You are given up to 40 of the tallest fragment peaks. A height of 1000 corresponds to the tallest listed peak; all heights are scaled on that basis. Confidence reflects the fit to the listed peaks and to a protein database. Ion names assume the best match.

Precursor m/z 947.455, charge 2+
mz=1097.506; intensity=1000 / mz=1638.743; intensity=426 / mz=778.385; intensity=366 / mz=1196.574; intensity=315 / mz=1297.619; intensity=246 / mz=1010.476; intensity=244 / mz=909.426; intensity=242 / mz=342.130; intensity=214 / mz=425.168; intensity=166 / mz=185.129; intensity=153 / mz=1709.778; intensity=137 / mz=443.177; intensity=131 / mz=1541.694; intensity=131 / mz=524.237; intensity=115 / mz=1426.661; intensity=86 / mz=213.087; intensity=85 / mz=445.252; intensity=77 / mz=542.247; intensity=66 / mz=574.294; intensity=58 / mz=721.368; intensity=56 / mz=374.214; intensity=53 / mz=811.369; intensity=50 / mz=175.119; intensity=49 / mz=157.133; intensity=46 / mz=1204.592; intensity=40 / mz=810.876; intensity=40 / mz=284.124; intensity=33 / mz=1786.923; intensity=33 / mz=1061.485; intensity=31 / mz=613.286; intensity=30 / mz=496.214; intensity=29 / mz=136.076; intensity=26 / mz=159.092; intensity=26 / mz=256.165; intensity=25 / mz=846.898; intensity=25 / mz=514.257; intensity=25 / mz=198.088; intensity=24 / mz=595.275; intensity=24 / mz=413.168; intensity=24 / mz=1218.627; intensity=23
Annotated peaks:
m/z 175.119: y1 +R
m/z 374.214: y3 +AQ
m/z 445.252: y4 +A
m/z 574.294: y5 +E
m/z 721.368: y6 +F
m/z 778.385: y7 +G
m/z 909.426: y8 +M
m/z 1010.476: y9 +T
m/z 1097.506: y10 +S
m/z 1196.574: y11 +V
m/z 1297.619: y12 +T
m/z 1426.661: y13 +E
m/z 1541.694: y14 +D
m/z 1638.743: y15 +P
m/z 1709.778: y16 +A
m/z 185.129: b2 +IA
m/z 256.165: b3 +A
m/z 810.876: y15-18^2+
m/z 811.369: y15-17^2+
m/z 157.133: a2
m/z 213.087: int. PD
m/z 284.124: int. APD
m/z 342.130: int. PDE
m/z 413.168: int. APDE
m/z 443.177: int. PDET
m/z 542.247: int. PDETV
Peptide candidates:
- IAAPDETVSTMGFEAAQR - 99%
Modifications: none
Formula: C80H128N22O29S
Theoretical neutral mass: 1892.8938 Da
Bond coverage: 15 of 17
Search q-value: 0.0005
Taxon: Enterobacter cloacae

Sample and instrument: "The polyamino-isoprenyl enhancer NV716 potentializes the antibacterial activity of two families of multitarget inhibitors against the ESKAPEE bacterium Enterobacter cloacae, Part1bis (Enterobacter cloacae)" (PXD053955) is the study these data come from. The sample originates from Enterobacter cloacae. Sample conditions: strain: ATCC 23355; material: cell lysate; extract: streptavidin enrichment of click-labelled proteins. Protease for the digest: trypsin. Acquisition instrument: Q Exactive Plus. Fragment peaks have been charge-reduced to 1+ wherever their charge could be determined.